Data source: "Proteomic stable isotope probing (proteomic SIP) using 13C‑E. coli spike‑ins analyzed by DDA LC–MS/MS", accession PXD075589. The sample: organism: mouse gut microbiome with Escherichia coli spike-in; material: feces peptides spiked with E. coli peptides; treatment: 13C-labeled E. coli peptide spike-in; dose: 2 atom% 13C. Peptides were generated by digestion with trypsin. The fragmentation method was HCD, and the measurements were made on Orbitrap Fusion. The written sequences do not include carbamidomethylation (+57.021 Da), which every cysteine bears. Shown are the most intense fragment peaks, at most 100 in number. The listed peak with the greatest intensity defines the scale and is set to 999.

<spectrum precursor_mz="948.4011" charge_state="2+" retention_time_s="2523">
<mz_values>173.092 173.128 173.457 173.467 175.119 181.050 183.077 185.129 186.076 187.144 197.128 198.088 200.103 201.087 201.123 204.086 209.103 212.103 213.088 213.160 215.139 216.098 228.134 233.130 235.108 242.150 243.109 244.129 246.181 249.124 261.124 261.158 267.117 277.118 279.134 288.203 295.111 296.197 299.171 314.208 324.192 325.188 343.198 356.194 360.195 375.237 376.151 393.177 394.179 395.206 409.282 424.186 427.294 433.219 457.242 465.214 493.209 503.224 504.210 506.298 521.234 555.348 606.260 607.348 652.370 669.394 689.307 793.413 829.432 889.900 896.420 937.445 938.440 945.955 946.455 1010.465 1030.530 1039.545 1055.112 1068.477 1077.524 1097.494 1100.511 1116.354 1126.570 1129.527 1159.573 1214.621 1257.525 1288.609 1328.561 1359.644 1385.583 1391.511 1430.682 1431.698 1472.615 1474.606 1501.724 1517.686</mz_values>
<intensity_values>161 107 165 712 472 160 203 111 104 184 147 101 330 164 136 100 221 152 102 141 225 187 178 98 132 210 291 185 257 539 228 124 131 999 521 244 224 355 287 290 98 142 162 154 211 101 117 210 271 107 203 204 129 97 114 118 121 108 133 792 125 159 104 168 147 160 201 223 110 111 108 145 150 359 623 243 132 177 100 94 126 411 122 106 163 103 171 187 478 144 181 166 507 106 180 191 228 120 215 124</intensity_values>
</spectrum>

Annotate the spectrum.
[(198.088, "SGA-H2O internal"), (216.098, "SGA internal"), (246.181, "y2"), (249.124, "a2"), (277.118, "b2"), (360.195, "PYV internal"), (424.186, "b3"), (493.209, "b4-H2O"), (506.298, "y4"), (607.348, "y5"), (793.413, "y7"), (1010.465, "y9"), (1097.494, "y10"), (1257.525, "y11"), (1328.561, "y12"), (1385.583, "y13"), (1472.615, "y14")]

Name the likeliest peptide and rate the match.
FEFSGACSGCGETPYVK
Confidence: 99%

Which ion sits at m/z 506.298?
The peak at m/z 506.298 is y4: the last 4 residues (PYVK), charge 1+.

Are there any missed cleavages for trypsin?
None.

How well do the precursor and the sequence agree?
Theoretical m/z 948.4006; mass error +0.6 ppm.

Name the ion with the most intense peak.
It is b2 at m/z 277.118: the first 2 residues (FE), charge 1+.